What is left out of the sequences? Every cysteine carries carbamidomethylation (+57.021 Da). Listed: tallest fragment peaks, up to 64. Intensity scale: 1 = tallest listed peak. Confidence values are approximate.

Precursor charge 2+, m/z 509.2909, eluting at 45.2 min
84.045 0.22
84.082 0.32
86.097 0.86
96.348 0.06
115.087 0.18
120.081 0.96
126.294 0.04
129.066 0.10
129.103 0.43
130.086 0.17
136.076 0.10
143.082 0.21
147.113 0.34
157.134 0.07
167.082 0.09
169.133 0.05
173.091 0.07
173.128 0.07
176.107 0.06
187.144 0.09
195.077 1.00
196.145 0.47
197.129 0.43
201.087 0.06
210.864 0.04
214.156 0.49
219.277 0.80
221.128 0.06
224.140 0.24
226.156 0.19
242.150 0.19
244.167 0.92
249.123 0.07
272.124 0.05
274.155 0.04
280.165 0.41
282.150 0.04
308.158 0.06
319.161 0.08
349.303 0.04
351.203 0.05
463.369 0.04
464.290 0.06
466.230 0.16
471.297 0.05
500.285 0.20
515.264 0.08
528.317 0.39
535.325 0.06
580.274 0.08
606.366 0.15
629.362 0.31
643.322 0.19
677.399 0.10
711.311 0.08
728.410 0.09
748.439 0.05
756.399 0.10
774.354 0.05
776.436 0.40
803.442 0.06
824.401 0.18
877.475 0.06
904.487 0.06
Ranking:
  QIFTGGGLPK	0.99
Mass error: +1.7 ppm | Intensity explained: 54% | Cleavages seen: 6 of 9 | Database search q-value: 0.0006 | From protein: Small ribosomal subunit protein mS29 (mRpS29, Q9W253) | Organism: Drosophila melanogaster
What each peak is:
- immonium Q-NH3, 84.045
- immonium K-NH3, 84.082
- immonium L/I, 86.097
- immonium F, 120.081
- y1-H2O, 129.103
- y1-NH3, 130.086
- y1, 147.113
- a2, 214.156
- int FT-CO, 221.128
- b2-H2O, 224.140
- y2-H2O, 226.156
- b2, 242.150
- y2, 244.167
- int FT, 249.123
- y5, 471.297
- prec-H2O^2, 500.285
- y6, 528.317
- y7, 629.362
- b7-H2O, 643.322
- b8-H2O, 756.399
- y8, 776.436
Looks chimeric with: AAEAAAALGFK, 2+, precursor 510.28. Ions: b2 143.082, b3 272.124, y3 351.203, y4 464.290, y5 535.325, y6 606.366, y7 677.399, y8 748.439, y9 877.475

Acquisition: The sample was sourced from Drosophila melanogaster. Sample conditions: material: flight muscle. Digestion enzyme: trypsin. Instrument used: Q Exactive HF. Fragmentation used: HCD.